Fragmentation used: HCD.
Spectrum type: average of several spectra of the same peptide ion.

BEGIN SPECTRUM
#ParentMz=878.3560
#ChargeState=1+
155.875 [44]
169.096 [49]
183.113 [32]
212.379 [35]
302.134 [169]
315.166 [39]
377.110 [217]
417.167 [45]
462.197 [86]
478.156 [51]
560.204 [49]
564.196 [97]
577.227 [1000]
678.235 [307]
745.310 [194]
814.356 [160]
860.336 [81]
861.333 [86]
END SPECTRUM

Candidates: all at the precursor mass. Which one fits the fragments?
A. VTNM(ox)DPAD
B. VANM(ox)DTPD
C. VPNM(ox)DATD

Choice A, VTNM(ox)DPAD. b and y ions with a match: 8 for A, 1 for B and 1 for C.

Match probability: 99%
Assigned peaks:
ion	m/z
y3	302.134
y4	417.167
y5	564.196
y6	678.235
b3	315.166
b4	462.197
b5	577.227
b7	745.310
b5-17	560.204
p-64	814.356
p-18	860.336
p-17	861.333
int(PA)	169.096
int(NM(ox)D)	377.110
int(TNM(ox)D)	478.156